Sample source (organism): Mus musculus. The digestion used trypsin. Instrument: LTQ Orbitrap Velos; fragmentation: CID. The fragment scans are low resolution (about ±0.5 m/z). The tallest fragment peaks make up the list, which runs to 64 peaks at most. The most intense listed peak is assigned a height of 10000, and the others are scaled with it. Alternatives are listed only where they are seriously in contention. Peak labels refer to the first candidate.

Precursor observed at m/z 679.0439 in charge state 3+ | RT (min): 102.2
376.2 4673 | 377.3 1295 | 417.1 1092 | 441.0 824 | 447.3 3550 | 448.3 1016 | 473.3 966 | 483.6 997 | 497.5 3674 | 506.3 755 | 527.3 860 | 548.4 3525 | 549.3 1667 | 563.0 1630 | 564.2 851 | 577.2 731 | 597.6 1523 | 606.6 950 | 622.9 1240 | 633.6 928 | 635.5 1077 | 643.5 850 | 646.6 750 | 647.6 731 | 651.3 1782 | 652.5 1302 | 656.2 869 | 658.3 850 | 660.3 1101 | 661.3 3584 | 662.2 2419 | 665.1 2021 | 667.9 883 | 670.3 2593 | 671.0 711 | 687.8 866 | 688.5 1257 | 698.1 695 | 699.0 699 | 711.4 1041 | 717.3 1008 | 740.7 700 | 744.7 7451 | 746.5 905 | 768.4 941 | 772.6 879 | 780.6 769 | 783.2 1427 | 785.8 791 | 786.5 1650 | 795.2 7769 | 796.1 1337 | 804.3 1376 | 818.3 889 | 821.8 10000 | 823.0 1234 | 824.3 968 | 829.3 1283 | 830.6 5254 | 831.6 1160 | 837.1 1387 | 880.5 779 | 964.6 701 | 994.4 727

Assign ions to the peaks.
376.2 y1+ +K[TMT6plex], 447.3 y2+ +A, 548.4 y3+ +T, 661.3 y4+ +I, 635.5 y9++, 880.5 b5+, 497.5 b6++ +I, 563.0 b7++ +M, 606.6 b8++ +S, 687.8 b9++ +Y, 744.7 b10++ +I, 795.2 b11++ +T, 830.6 b12++ +A, 506.3 b2-H2O+, 448.3 y2+ isotope, 549.3 y3+ isotope

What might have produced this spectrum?
#1 [TMT6plex]-FFNQNIMSYITAK[TMT6plex] (0.99)

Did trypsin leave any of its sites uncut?
No missed cleavages.